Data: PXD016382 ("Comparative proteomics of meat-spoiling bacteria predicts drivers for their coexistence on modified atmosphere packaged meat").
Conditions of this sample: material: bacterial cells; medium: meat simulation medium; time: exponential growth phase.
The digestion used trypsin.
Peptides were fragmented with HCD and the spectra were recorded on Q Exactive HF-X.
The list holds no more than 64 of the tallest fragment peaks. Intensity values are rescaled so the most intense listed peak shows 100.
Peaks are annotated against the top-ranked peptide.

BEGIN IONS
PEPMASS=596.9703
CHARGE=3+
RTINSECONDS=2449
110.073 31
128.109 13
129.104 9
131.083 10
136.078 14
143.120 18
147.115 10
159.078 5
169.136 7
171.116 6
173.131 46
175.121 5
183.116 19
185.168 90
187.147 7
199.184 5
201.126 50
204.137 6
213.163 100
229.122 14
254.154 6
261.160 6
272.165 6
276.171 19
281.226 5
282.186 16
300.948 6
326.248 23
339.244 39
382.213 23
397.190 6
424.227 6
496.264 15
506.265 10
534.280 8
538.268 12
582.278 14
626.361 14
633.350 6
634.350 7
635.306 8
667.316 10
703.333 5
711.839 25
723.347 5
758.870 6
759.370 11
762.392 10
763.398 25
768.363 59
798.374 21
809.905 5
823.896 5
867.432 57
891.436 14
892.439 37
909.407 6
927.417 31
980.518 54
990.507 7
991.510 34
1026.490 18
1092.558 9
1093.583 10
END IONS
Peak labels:
ion	m/z
y1 +R	175.121
y2 +T	276.171
y4 +TE	506.265
y5 +E	635.306
y6 +Y	798.374
y7 +E	927.417
y8 +V	1026.490
y9^2 +H	582.278
y13^2	759.370
y14^2 +T	809.905
b2 +GI	171.116
b3 +T	272.165
b7	626.361
b8^2 +H	382.213
b10^2 +VE	496.264
y7-18	909.407
b3-18	254.154
a2	143.120
H immonium	110.073
Y immonium	136.078
Potential peptides:
  GITIST[Dehydrated]AHVEYETETR (prob. 30%)
  GITIS[Dehydrated]TAHVEYETETR (prob. 25%)
  GIT[Dehydrated]ISTAHVEYETETR (prob. 10%)